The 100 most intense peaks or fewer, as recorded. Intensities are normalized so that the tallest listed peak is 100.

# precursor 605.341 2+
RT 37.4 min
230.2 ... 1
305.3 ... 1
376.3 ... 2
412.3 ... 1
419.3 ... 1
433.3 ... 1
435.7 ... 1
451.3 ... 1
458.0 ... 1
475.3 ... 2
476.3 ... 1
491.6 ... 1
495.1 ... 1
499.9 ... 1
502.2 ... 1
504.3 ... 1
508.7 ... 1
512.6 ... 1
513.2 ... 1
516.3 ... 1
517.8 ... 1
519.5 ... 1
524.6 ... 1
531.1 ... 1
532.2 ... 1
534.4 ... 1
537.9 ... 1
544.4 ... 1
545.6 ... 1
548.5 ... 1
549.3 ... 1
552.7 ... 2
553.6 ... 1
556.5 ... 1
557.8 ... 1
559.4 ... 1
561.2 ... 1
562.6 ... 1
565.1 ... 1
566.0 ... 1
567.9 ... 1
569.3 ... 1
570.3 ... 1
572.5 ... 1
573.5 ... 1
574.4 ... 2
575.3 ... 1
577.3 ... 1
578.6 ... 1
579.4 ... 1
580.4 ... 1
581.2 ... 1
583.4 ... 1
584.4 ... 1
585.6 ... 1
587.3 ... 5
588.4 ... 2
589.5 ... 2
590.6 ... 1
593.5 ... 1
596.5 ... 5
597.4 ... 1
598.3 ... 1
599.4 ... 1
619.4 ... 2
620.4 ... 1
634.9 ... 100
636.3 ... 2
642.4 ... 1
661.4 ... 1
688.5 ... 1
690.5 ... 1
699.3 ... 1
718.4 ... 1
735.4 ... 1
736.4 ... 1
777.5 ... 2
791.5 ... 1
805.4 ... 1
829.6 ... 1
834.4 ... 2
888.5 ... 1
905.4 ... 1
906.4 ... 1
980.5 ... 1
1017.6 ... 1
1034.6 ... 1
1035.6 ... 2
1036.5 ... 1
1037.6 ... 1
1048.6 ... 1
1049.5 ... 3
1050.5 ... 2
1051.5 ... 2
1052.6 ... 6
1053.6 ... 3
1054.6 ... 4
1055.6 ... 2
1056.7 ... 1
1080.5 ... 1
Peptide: (tmtpro)-AVVSGSTER
Match probability: 0.90
Molecular formula: C44[13C]7H89N13[15N]2O18 | Intensity explained: 2% | Organism: Homo sapiens | Neutral mass: 1208.667 Da
Peak assignments:
| m/z | ion |
|---|---|
| 596.5 | prec-H2O 2+ |

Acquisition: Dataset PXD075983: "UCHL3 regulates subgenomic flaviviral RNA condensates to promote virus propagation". Taxonomy: Homo sapiens. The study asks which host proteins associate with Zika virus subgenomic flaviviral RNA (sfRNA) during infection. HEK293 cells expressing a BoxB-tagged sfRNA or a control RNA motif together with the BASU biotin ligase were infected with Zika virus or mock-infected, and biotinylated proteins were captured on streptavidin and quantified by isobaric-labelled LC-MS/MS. Digest: trypsin. Data were collected with CID fragmentation on Q Exactive HF. Low-resolution MS/MS; allow 0.5 m/z on fragment masses.